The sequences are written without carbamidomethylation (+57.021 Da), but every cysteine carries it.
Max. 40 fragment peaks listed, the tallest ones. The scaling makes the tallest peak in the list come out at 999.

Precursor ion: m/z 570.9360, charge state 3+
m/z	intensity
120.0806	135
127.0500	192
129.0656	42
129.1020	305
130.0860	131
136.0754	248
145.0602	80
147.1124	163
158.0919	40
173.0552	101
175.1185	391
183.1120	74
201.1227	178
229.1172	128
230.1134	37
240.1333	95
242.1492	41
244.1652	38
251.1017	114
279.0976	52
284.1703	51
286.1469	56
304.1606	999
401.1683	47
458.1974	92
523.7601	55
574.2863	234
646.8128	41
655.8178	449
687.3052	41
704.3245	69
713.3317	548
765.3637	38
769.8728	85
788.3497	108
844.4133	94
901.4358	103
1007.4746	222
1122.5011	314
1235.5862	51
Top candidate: GDIDYTQLTERDER
Assignment confidence: confident
Modifications: none | Theoretical neutral mass: 1709.7857 Da | Precursor mass error: +0.3 ppm | Matched intensity: 68% | Neutral mass: 1709.786 Da
Peak assignments: 304.1606 y2; 713.3317 y11^2; 655.8178 y10^2; 175.1185 y1; 136.0754 imm. Y; 574.2863 y9^2; 201.1227 int(DI-28); 229.1172 int(DI); 251.1017 int(DY-28); 788.3497 y6-17; 901.4358 y7-17; 173.0552 b2; 769.8728 y12^2; 145.0602 a2; 704.3245 y5; 286.1469 y2-18; 523.7601 y8^2; 279.0976 int(DY); 401.1683 b4; 646.8128 b11^2; 687.3052 y5-17; 242.1492 int(QL); 158.0919 y1-17; 230.1134 int(TQ)

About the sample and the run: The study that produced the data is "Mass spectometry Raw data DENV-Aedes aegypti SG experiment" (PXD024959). Species listed for the study: Aedes aegypti and Dengue virus. Enzyme used for proteolysis: trypsin.